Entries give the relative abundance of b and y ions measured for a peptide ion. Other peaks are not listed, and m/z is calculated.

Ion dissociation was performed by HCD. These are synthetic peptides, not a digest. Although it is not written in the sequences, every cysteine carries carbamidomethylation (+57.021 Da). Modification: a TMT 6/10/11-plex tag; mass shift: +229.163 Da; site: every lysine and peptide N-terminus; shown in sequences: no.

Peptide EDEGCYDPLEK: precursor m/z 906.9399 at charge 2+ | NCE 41
359.21 = 35.0 b1
376.28 = 56.0 y1
474.24 = 93.0 b2
505.32 = 35.0 y2
603.28 = 31.0 b3
618.40 = 12.0 y3
660.30 = 20.0 b4
715.46 = 100.0 y4
820.33 = 30.0 b5
830.48 = 4.0 y5
983.40 = 10.0 b6
993.55 = 1.0 y6
1098.42 = 67.0 b7
1195.48 = 2.0 b8
1210.60 = 1.0 y8
1308.56 = 2.0 b9
1437.60 = 1.0 b10

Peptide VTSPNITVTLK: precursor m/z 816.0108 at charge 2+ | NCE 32
329.24 = 100.0 b1
376.28 = 81.0 y1
430.29 = 58.0 b2
489.36 = 32.0 y2
517.32 = 92.0 b3
557.86 = 4.0 y8++
590.41 = 74.0 y3
601.37 = 1.0 y9++
689.48 = 30.0 y4
728.41 = 28.0 b5
790.52 = 54.0 y5
841.50 = 33.0 b6
903.61 = 13.0 y6
942.55 = 27.0 b7
1017.65 = 8.0 y7
1041.61 = 25.0 b8
1114.70 = 72.0 y8
1142.66 = 21.0 b9
1201.74 = 26.0 y9
1255.75 = 12.0 b10
1302.78 = 53.0 y10

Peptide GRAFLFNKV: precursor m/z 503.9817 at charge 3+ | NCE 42
118.09 = 3.5 y1
222.15 = 54.4 b2++
257.67 = 22.8 b3++
287.19 = 8.8 b1
331.20 = 26.3 b4++
387.74 = 15.8 b5++
443.29 = 10.5 b2
461.28 = 17.5 b6++
475.34 = 64.9 y2
514.33 = 7.0 b3
518.30 = 35.1 b7++
589.39 = 100.0 y3
661.40 = 12.3 b4
736.46 = 82.5 y4
774.48 = 10.5 b5
849.54 = 15.8 y5
921.55 = 10.5 b6
996.61 = 8.8 y6
1035.59 = 28.1 b7

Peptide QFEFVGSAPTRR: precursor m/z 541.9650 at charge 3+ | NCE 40
120.08 = 61.0 imm F
166.11 = 1.0 y2++
175.12 = 46.0 y1
265.16 = 11.0 y4++
300.68 = 6.0 y5++
331.22 = 2.0 y2
344.20 = 3.0 y6++
358.23 = 30.0 b1
372.71 = 7.0 y7++
422.24 = 5.0 y8++
432.27 = 2.0 y3
495.78 = 6.0 y9++
505.30 = 33.0 b2
529.32 = 11.0 y4
560.30 = 1.0 y10++
600.36 = 4.0 y5
633.83 = 6.0 y11++
634.34 = 100.0 b3
687.39 = 7.0 y6
725.39 = 5.0 b11++
744.41 = 14.0 y7
781.41 = 50.0 b4
843.48 = 4.0 y8
880.48 = 6.0 b5
937.50 = 8.0 b6
990.55 = 2.0 y9
1024.53 = 4.0 b7
1095.57 = 1.0 b8
1266.66 = 2.0 y11

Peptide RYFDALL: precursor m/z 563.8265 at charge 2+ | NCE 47
132.10 = 10.0 y1
245.19 = 5.0 y2
386.27 = 8.0 b1
406.22 = 100.0 b4++
441.74 = 6.0 b5++
549.33 = 1.0 b2
696.40 = 3.0 b3
811.43 = 20.0 b4
882.47 = 2.0 b5

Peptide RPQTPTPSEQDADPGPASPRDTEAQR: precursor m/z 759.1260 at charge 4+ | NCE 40
175.12 = 10.0 y1
356.72 = 2.0 b4++
374.21 = 6.0 y3
386.27 = 5.0 b1
455.77 = 6.0 b6++
486.75 = 2.0 y8++
547.81 = 4.0 b8++
604.30 = 8.0 y5
611.38 = 1.0 b3
612.33 = 6.0 b9++
614.31 = 3.0 y11++
642.82 = 3.0 y12++
676.36 = 5.0 b10++
691.34 = 100.0 y13++
712.43 = 1.0 b4
719.33 = 2.0 y6
733.88 = 12.0 b11++
769.39 = 2.0 b12++
784.38 = 2.0 y15++
826.91 = 16.0 b13++
841.89 = 2.0 y16++
910.53 = 5.0 b6
1013.96 = 1.0 y19++
1062.48 = 2.0 y20++
1223.66 = 1.0 b9
1381.68 = 1.0 y13
1496.71 = 1.0 y14